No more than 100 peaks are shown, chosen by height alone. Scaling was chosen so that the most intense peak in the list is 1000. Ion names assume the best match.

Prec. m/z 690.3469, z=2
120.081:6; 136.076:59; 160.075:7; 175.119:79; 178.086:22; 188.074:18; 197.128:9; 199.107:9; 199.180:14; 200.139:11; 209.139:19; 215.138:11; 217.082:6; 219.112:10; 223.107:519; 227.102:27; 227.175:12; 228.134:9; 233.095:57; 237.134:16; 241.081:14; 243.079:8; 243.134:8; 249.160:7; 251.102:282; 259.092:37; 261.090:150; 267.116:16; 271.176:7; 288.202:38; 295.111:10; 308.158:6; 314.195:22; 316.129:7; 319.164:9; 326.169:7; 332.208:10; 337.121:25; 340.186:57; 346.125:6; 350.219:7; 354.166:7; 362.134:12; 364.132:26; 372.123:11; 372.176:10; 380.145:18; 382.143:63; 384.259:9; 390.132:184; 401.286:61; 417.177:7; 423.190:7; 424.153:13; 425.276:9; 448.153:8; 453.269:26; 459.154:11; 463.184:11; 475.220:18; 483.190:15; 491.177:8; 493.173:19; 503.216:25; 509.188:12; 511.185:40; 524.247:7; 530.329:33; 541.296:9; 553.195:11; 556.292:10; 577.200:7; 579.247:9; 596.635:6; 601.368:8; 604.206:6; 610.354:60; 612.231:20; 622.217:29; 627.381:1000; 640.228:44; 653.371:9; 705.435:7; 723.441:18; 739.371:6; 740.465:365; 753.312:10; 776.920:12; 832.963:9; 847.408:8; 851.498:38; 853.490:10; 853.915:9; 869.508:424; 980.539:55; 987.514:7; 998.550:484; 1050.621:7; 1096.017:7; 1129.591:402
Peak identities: 175.12: y1+ +R; 288.20: y2+ +I; 401.29: y3+ +L; 530.33: y4+ +E; 627.38: y5+ +P; 314.20: y5++; 740.47: y6+ +I; 869.51: y7+ +E; 998.55: y8+ +E; 1129.59: y9+ +M; 251.10: b2+ +SY; 382.14: b3+ +M; 511.19: b4+ +E; 640.23: b5+ +E; 753.31: b6+ +I; 271.18: y2-NH3+; 384.26: y3-NH3+; 610.35: y5-NH3+; 723.44: y6-NH3+; 851.50: y7-H2O+; 980.54: y8-H2O+; 556.29: y9-H2O++; 364.13: b3-H2O+; 493.17: b4-H2O+; 622.22: b5-H2O+; 223.11: a2+; 483.19: a4+; 612.23: a5+; 199.11: internal PE-CO; 199.18: internal LI-CO; 215.14: internal EI-CO; 227.10: internal PE; 227.18: internal LI; 233.10: internal ME-CO; 241.08: internal EE-H2O; 243.08: internal ME-H2O; 243.13: internal EI; 259.09: internal EE; 261.09: internal ME; 267.12: internal YM-CO; 295.11: internal YM; 340.19: internal EIP; 354.17: internal EEI-H2O; 372.12: internal MEE-H2O; 372.18: internal EEI; 390.13: internal MEE; 424.15: internal YME; 453.27: internal IPEL; 503.22: internal MEEI; 553.20: internal YMEE; 136.08: Imm-Y
Suggested sequence: SYMEEIPELIR
How sure: very strong, 99%
Other candidates: none found
Modifications: none; Formula: C61H98N14O20S; Monoisotopic mass: 1378.6803 Da; Error: -0.7 ppm; Bonds covered: 9 of 10; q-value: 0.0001; From protein: Septation ring formation regulator EzrA (ezrA, P64002); Residues: 212-222; Order not shown by the fragments: S1-Y2

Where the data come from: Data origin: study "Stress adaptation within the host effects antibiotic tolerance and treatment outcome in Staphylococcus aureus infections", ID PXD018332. This one is from Staphylococcus aureus. Recorded for this sample: extract: insoluble protein fraction, trypsin digest. The digestion used trypsin. Instrument | Q Exactive.